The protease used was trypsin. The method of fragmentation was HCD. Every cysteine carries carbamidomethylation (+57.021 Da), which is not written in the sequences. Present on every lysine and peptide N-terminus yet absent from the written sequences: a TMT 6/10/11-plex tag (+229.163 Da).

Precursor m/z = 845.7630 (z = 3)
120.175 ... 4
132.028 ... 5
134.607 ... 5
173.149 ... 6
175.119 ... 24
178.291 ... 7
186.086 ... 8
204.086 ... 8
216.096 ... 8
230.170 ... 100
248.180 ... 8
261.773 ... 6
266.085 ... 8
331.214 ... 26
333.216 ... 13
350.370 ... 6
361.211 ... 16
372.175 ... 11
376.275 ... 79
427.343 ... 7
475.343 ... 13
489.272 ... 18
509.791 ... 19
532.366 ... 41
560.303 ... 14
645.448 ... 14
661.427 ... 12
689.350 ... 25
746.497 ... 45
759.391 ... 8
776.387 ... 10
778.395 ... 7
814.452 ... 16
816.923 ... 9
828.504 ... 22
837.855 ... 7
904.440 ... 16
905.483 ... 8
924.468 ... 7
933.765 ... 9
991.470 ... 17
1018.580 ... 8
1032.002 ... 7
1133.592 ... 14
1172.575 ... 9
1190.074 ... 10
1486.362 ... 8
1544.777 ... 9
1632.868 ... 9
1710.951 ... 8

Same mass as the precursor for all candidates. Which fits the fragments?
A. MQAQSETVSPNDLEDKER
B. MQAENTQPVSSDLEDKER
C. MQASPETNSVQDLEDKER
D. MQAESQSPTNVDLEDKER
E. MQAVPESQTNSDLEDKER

D
b and y ions matched to peaks: 12 for A, 12 for B, 10 for C, 14 for D and 10 for E.

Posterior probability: 0.99
Fragment assignments: 230.17 = tag ion; 331.21 = y3 2+; 689.35 = b4; 175.12 = y1; 509.79 = y6 2+; 489.27 = b2; 991.47 = b7; 904.44 = b6; 361.21 = b1; 560.30 = b3; 1133.59 = y7; 333.22 = a1; 661.43 = y3; 776.39 = b5; 1172.58 = b17-NH3 2+; 1018.58 = y6; 905.48 = y5